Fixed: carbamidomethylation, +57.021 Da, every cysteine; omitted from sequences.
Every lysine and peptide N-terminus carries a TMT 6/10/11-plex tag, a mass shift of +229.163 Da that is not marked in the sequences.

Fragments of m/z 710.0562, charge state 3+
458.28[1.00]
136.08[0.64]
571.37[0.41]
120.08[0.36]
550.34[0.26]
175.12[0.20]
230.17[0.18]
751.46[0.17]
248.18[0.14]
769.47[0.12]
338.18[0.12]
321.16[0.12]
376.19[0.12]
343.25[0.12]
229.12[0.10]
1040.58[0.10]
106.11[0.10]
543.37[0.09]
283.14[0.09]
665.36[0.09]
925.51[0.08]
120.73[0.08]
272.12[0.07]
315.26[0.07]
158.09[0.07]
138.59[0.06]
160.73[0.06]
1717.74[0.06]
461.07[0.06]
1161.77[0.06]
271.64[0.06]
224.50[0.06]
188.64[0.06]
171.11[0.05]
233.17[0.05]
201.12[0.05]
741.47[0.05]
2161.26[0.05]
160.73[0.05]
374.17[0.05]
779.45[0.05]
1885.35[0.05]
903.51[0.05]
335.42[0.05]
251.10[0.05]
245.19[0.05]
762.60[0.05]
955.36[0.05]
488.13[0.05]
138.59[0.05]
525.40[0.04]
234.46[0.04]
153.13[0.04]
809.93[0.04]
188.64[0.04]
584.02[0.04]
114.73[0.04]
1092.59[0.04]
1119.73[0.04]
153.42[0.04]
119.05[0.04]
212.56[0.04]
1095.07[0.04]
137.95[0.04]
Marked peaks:
ion	m/z
imm F	120.08
imm Y	136.08
y1-NH3	158.09
y1	175.12
internal-TV	201.12
internal-DL	229.12
whole tag	230.17
internal-VGD	272.12
a1	315.26
y2-NH3	321.16
y2	338.18
b1	343.25
internal-FLD	376.19
b2	458.28
a3	543.37
y4	550.34
b3	571.37
y5	665.36
a5	741.47
b5-H2O	751.46
b5	769.47
y7	925.51
b8	1040.58
Peptide: LDLPTVGDYFLDLVYR
Reliability: confident
PTMs: only the fixed ones | Formula: C98[13C]4H155N20[15N]O28 | Theoretical neutral mass: 2127.1455 Da | Mass error: +0.6 ppm | Bond coverage: 10 of 15 | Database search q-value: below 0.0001 | Source protein: Ubiquitin carboxyl-terminal hydrolase 7 (Usp7, Q9VYQ8) | Taxon: Drosophila melanogaster | Order taken from the database: P4-T5, V6-D8, F10-L11, L13-V14

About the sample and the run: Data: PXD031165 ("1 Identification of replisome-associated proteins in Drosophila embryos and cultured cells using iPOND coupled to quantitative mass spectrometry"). Biological source: Drosophila melanogaster. Experimental condition: material: whole embryos; time: 3-5 h after egg laying (post-MZT); extract: iPOND streptavidin pull-down of EdU-labelled nascent chromatin; multiplexed conditions: EdU pulse and thymidine chase replicates. Proteins were digested with trypsin. Fragmentation: HCD.